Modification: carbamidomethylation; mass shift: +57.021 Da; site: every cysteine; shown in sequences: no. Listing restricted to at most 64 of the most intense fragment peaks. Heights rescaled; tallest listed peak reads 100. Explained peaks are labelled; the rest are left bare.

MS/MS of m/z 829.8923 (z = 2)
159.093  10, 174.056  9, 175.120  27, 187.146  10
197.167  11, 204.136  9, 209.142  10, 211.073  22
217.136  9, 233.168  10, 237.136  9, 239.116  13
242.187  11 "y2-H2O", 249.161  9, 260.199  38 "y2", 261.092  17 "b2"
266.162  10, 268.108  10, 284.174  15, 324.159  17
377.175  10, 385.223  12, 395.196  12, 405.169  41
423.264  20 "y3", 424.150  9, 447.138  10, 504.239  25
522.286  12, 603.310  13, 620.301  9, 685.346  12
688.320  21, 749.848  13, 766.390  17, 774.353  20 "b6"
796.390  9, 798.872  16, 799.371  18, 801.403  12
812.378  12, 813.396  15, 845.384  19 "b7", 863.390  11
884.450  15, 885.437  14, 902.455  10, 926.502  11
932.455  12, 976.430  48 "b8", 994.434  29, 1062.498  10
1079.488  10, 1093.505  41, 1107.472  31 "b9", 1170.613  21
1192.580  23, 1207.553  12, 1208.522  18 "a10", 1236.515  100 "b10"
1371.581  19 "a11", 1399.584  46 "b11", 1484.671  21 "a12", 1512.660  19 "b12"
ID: EMLREDAMMEYLK
Confidence in the match: 90%
Molecular formula: C70H115N17O23S3 | Calculated mass: 1657.7514 Da | Mass error: +11.2 ppm | Bonds covered: 8 of 12 | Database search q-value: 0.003 | Measured neutral mass: 1657.770 Da

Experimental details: The biological material was derived from Bombyx mori. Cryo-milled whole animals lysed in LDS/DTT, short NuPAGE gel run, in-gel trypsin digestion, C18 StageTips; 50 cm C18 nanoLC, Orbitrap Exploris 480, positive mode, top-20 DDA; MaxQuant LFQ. Sample conditions: material: whole animal; time: egg, freshly laid (white); stage: egg. The protease here was trypsin. Fragmentation was carried out by HCD, with Orbitrap Exploris 480 as the instrument.